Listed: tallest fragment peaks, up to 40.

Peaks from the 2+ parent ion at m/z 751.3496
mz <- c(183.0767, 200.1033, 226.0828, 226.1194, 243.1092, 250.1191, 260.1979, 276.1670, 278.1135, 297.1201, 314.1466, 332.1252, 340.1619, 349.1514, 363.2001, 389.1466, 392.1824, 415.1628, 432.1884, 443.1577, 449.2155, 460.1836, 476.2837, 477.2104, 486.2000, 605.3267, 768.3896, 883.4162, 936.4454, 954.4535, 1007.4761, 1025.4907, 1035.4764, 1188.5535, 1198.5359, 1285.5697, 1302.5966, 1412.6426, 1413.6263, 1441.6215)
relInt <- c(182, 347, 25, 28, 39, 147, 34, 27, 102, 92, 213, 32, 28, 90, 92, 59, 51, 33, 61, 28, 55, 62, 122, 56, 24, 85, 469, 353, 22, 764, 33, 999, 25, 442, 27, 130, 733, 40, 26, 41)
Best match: AQNYAADYELSTR
Chance of being right: 0.99
Formula: C64H96N18O24
Precursor mass error: +0.1 ppm
Intensity explained: 92%
Cleavages seen: 10 of 12
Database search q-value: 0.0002
Protein match: Inclusion body clearance protein IML2 (IML2, P47031)
Residues: 702-714
Peak annotations:
b2-NH3	183.0767
b2	200.1033
int. QN	243.1092
int. NY-CO	250.1191
y2	276.1670
int. NY	278.1135
b3-NH3	297.1201
b3	314.1466
int. NYA	349.1514
y3	363.2001
a4	449.2155
b4-NH3	460.1836
y4	476.2837
b4	477.2104
y5	605.3267
y6	768.3896
y7	883.4162
y8-H2O	936.4454
y8	954.4535
y9-H2O	1007.4761
y9	1025.4907
y10	1188.5535
y11-NH3	1285.5697
y11	1302.5966
y12-H2O	1412.6426
y12-NH3	1413.6263

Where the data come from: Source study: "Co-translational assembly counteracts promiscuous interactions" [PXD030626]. Species of origin: Saccharomyces cerevisiae. The sample: material: affinity pull-down eluate. Proteins were digested with trypsin. For these measurements the instrument was Orbitrap Fusion Lumos. Peaks come from MaxQuant's processed lists, in which most multiply charged fragments are given as 1+.